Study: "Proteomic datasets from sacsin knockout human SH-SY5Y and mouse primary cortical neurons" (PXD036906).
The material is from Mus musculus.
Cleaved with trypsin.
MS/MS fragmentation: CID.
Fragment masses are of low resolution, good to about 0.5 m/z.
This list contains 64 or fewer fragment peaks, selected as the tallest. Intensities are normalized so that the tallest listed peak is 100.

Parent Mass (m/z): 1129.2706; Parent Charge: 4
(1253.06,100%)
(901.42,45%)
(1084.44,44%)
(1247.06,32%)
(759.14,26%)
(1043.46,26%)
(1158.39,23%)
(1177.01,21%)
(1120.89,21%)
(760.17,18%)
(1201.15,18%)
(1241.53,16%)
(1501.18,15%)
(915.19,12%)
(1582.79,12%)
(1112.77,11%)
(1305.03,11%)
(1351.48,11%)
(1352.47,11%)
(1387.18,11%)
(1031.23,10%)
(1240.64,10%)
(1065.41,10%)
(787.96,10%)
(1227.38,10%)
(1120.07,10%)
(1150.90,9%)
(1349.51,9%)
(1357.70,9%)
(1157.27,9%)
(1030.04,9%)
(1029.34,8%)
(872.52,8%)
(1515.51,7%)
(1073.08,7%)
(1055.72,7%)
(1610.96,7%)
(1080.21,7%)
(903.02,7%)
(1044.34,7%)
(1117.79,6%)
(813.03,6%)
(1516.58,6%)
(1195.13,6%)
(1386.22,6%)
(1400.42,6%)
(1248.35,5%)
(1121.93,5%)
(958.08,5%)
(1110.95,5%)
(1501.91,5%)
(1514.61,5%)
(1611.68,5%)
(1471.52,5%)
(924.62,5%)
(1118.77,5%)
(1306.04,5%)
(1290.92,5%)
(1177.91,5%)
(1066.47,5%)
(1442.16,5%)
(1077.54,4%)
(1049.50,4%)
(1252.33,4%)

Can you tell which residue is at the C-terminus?
It is tyrosine (Y).

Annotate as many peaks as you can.
759.14: y6
915.19: y7 +R
1043.46: y8 +Q
1157.27: y9 +N
1351.48: y11 +GH
1514.61: y12 +Y
1227.38: y19 2+
1357.70: y21 2+ +PY
1065.41: b7
787.96: b11 2+
901.42: b13 2+ +PE
1031.23: b15 2+ +PY
1177.01: b17 2+ +YQ
1240.64: b18 2+ +Q
1305.03: b19 2+ +Q
1386.22: b20 2+ +Y
1501.18: b22 2+ +TQ
1120.07: b25 3+ +YGH
1253.06: b28 3+ +NQR
1400.42: b10-H2O
1044.34: y8 iso1
1066.47: b7 iso1
1352.47: y11 iso1

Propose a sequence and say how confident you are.
[TMT6plex]-SWGNNNYPQQRPEPYYQQQYTQYGHNQRPPYGYY (firm, 99%)

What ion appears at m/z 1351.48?
The peak at m/z 1351.48 comes from y11, that is, the last 11 residues (GHNQRPPYGYY), charge 1+.

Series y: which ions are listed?
y6, y7, y8, y9, y11, y12, y19 and y21.

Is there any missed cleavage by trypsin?
None were missed.